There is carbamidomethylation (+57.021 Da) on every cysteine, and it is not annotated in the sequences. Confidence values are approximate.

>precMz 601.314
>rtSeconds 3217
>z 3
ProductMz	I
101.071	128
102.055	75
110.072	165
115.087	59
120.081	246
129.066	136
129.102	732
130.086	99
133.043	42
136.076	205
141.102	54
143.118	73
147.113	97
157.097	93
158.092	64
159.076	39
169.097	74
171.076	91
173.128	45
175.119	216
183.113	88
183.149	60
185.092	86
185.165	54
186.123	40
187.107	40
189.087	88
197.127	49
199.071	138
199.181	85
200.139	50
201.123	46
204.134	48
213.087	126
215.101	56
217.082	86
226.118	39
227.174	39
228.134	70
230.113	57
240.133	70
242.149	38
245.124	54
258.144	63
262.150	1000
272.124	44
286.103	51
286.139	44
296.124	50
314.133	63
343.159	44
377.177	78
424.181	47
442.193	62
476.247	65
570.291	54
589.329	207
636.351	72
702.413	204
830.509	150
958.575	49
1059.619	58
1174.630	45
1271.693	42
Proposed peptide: AGVDTSPDTQKILVDSR
Confidence in the match: 0.99
Could also be: none found
Formula: C75H128N22O29
Explained intensity: 71%
Cleavages seen: 14 of 16
Protein: Thioredoxin reductase 2, mitochondrial (TXNRD2, Q9NNW7)
Assigned peaks: 101.071 is a2, 129.066 is b2, 129.102 is internal-GV-28, 157.097 is internal-GV, 158.092 is y1-17, 171.076 is internal-TS-18, 175.119 is y1, 185.092 is internal-SP, 187.107 is internal-VD-28, 189.087 is internal-TS, 199.071 is internal-DT-18, 199.181 is internal-IL-28, 200.139 is a3, 213.087 is internal-PD, 215.101 is internal-VD, 217.082 is internal-DT, 227.174 is internal-IL, 228.134 is b3, 230.113 is y4-17^2, 245.124 is y2-17, 262.150 is y2, 272.124 is internal-GVD, 286.139 is internal-TSP, 296.124 is internal-PDT-18, 314.133 is internal-PDT, 343.159 is b4, 377.177 is y3, 442.193 is internal-PDTQ, 476.247 is y4, 570.291 is internal-PDTQK, 589.329 is y5, 636.351 is y11^2, 702.413 is y6, 830.509 is y7, 958.575 is y8, 1059.619 is y9, 1174.630 is y10, 1271.693 is y11

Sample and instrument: The biological source of the sample is Homo sapiens. Conditions of this sample: strain: HUVEC (primary human umbilical vein endothelial cells); material: endothelial cells; extract: cytoplasmic protein fraction; treatment: untreated control; method: Q Exactive, data-dependent acquisition, label-free. Digestion enzyme: trypsin. Fragmentation | HCD.